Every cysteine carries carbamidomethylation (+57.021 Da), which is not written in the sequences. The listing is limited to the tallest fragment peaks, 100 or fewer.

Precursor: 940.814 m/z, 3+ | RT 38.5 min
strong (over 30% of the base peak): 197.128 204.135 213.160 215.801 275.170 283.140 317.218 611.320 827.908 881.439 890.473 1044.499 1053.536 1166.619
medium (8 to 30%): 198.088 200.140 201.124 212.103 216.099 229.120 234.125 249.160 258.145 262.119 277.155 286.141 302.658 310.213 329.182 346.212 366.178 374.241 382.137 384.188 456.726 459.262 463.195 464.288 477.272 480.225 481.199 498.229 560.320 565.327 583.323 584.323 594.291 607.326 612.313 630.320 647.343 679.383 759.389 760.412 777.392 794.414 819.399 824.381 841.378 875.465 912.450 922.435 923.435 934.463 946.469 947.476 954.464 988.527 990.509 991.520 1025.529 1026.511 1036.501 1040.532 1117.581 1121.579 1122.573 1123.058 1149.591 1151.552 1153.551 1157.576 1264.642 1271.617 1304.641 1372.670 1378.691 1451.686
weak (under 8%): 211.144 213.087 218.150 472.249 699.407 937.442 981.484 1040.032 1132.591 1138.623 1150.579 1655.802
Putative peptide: VKNSSNFYILPGQTNIYSDNTFIGK
Certainty: firm
Modified residues: none; Molecular formula: C128H194N32O40; Intensity explained: 44%; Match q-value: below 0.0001; Protein match: Protein F37C4.5 (A0A068YA85); Protein positions: 887-911; Organism: Echinococcus multilocularis; Neutral mass: 2819.420 Da; Stretches of unproven order: V1-N6, Y8-I9, P11-Q13, G24-K25
Labelled peaks: 204.135: y2 | 211.144: b2-NH3 | 283.140: internal PGQ | 317.218: y3 | 329.182: internal TNI | 384.188: internal PGQT | 464.288: y4 | 498.229: internal PGQTN | 565.327: y5 | 612.313: b6-H2O | 630.320: b6 | 679.383: y6 | 759.389: b7-H2O | 777.392: b7 | 794.414: y7 | 819.399: y15-NH3^2 | 827.908: y15^2 | 881.439: y8 | 922.435: b8-H2O | 923.435: b8-NH3 | 1036.501: b9-NH3 | 1044.499: y9 | 1053.536: b9 | 1138.623: a10 | 1149.591: b10-NH3 | 1157.576: y10 | 1166.619: b10 | 1271.617: y11 | 1372.670: y12

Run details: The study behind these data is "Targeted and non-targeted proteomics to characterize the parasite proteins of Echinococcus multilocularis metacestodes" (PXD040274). The sample was taken from Echinococcus multilocularis. The sample: material: metacestode vesicle tissue; method: nanoLC C18, Q Exactive, data-dependent label-free. Digestion protease: trypsin. Fragmentation used: HCD.